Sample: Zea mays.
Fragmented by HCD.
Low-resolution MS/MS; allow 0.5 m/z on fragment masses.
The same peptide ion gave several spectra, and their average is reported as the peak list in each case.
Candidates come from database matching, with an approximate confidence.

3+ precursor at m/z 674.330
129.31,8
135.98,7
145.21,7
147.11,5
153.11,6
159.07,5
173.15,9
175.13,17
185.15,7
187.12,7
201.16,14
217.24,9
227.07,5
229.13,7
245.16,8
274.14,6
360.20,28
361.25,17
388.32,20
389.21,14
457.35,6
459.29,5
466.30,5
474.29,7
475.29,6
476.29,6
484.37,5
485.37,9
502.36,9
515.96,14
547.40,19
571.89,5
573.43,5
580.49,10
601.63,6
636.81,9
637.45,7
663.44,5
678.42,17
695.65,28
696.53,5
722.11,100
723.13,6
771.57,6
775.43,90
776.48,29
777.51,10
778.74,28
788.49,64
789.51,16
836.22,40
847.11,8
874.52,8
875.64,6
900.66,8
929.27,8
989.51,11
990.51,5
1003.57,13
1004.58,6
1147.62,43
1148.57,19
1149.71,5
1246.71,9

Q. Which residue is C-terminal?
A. Arginine [R].

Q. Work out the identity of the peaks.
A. 175.13 y1, 361.25 y3, 547.40 y5, 678.42 y6, 775.43 y7, 388.32 y7^2, 989.51 y9, 485.37 b4, 788.49 b7, 1147.62 b10, 1246.71 b11, 459.29 y4-17, 227.07 b2-17, 663.44 b12-18^2, 457.35 a4, 776.48 y7+i, 789.51 b7+i, 990.51 y9+i, 1148.57 b10+i

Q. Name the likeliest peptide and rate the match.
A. {"RSLQSTDPFDVPMADSVR": "99%"}